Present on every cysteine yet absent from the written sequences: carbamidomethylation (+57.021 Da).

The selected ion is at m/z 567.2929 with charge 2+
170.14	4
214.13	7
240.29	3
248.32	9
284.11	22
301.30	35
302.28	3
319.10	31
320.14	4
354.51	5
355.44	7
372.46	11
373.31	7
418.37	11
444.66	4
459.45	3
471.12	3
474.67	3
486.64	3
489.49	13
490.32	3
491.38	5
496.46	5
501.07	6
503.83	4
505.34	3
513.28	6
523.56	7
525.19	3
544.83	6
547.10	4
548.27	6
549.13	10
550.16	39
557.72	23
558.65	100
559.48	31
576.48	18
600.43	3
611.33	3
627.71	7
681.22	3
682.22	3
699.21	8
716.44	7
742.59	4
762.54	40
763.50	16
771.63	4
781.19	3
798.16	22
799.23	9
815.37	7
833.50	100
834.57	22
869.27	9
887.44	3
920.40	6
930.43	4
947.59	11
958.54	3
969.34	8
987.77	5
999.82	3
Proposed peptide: WNAWSAVATK
Estimated probability: 99%
Also possible: none
Molecular formula: C53H76N14O14 | Calculated monoisotopic mass: 1132.5665 Da | Mass error: +4.1 ppm | Share of listed intensity explained: 54% | Cleavages seen: 7 of 9 | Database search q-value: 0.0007 | Protein match: ACB domain-containing protein (M408DRAFT_82702, A0A0C2W0F3) | Protein positions: 59-68 | Protein's organism: Serendipita vermifera | Residues whose order the peaks leave open: V7-A8, T9-K10
Ion assignments:
mz,ion
248.32,y2
284.11,b2-17
301.30,b2
372.46,b3
418.37,y4
489.49,y5
490.32,y5 isotope
558.65,prec-18^2+
576.48,y6
716.44,b6
762.54,y7
763.50,y7 isotope
833.50,y8
834.57,y8 isotope
947.59,y9

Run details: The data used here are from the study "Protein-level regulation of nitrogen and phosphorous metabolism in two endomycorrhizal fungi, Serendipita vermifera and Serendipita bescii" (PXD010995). Sampled organism(s): Serendipita vermifera MAFF 305830. Experimental condition: method: 2D LC-MS/MS, LTQ Orbitrap. The proteins underwent trypsin digestion. MS2 resolution: low (0.5 m/z tolerance).